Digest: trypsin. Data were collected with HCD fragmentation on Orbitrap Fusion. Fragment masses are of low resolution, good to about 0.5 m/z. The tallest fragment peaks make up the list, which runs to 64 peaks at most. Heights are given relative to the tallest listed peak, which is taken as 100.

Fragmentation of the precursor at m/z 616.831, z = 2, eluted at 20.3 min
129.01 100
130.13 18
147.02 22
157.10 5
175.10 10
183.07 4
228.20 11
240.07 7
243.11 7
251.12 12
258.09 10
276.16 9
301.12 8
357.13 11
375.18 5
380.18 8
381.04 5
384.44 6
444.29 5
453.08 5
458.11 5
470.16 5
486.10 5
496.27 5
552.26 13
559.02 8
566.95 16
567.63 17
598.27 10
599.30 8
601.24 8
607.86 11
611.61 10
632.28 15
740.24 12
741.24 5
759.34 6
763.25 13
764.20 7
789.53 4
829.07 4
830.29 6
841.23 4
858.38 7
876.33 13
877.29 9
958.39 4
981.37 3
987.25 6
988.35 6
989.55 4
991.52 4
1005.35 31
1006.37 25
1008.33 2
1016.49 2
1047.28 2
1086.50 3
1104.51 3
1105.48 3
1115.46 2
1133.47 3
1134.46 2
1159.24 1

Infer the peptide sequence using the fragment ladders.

The neutral mass is 1231.647 Da for the 2+ precursor at m/z 616.831.

y-ion series, C-terminus onward, starting at 19.018 (water plus a proton):
y1 147.02: +128.00 = K/Q
y2 276.16: +129.14 = E
y3 375.18: +99.02 = V
y5 632.28: +257.10 = a gap (could be A + W, or E + K/Q, or R + T, in either order)
y6 763.25: +130.97 = M
y7 876.33: +113.08 = L/I
y8 1005.35: +129.02 = E
y9 1133.47: +128.12 = K/Q
MH+ minus the last y ion: 99.18 = V

For the b series, read from the N-terminus and start from a proton (1.007):
b2 228.20: +227.19 = a gap (could be A + R, or K/Q + V, or L/I + N, in either order)
b3 357.13: +128.93 = E
b4 470.16: +113.03 = L/I
b5 601.24: +131.08 = M
b? 1086.50: +485.26 = a stretch of undetermined residues
Step from the final b ion to the whole peptide (MH+ - H2O): 128.14 = K/Q

That gives V(K/Q)ELM[gap 257.10]VE(K/Q); these steps do not settle the rest. I and L are not distinguished.

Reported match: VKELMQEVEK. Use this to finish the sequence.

QE weighs 257.101, for the gap of 257.10.
The whole peptide comes to 1231.648 Da, against 1231.647 measured.

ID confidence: very strong
Assignments:
129.01 y1-H2O
147.02 y1
228.20 b2
258.09 y2-H2O
276.16 y2
357.13 b3
375.18 y3
453.08 b4-NH3
470.16 b4
486.10 y4-H2O
601.24 b5
607.86 precursor-H2O++
632.28 y5
763.25 y6
764.20 y6 isotope
876.33 y7
877.29 y7 isotope
988.35 y8-NH3
1005.35 y8
1006.37 y8 isotope
1086.50 b9
1115.46 y9-H2O
1133.47 y9
1134.46 y9 isotope